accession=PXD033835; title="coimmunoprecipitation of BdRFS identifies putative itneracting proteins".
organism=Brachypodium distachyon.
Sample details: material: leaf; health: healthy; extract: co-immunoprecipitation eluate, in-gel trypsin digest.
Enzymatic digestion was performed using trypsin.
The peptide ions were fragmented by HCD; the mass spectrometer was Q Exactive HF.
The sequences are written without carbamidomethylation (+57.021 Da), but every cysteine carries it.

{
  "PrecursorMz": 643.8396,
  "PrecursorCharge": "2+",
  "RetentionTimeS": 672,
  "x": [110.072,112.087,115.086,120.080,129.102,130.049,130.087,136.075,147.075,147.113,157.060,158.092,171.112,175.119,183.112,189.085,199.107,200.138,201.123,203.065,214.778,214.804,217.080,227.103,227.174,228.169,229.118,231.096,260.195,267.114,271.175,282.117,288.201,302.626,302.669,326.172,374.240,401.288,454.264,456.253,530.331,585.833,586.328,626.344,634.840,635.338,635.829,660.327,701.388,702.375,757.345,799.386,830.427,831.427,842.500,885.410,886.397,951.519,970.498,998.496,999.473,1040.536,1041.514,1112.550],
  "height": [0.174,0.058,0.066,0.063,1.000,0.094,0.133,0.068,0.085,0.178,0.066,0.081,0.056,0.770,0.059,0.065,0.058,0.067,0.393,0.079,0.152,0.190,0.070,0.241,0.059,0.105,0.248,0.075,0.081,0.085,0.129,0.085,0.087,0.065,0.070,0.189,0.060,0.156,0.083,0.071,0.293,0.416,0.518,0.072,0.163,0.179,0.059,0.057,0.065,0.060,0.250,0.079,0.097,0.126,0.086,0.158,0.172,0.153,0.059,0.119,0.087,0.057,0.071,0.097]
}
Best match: DLAREGN(deam)EIIR
Probability correct: 0.98
Next best: none found
Modified residues: deamidation on N7
Formula: C53H91N17O20
Precursor mass error: +1.6 ppm
Matched intensity: 44%
Bond coverage: 8 of 10
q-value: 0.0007
Stretches of unproven order: A3-R4, G6-N7
Peak identities:
175.119: y1
288.201: y2
401.288: y3
530.331: y4
702.375: y6
831.427: y7
586.328: y10²⁺
229.118: b2
456.253: b4
757.345: b7
886.397: b8
999.473: b9
1112.550: b10
158.092: y1-NH3
271.175: y2-NH3
970.498: y8-NH3
1040.536: y9-H2O
1041.514: y9-NH3
201.123: a2
634.840: parent-H2O²⁺
635.338: parent-NH3²⁺
227.174: internal II
112.087: Imm-R-NH3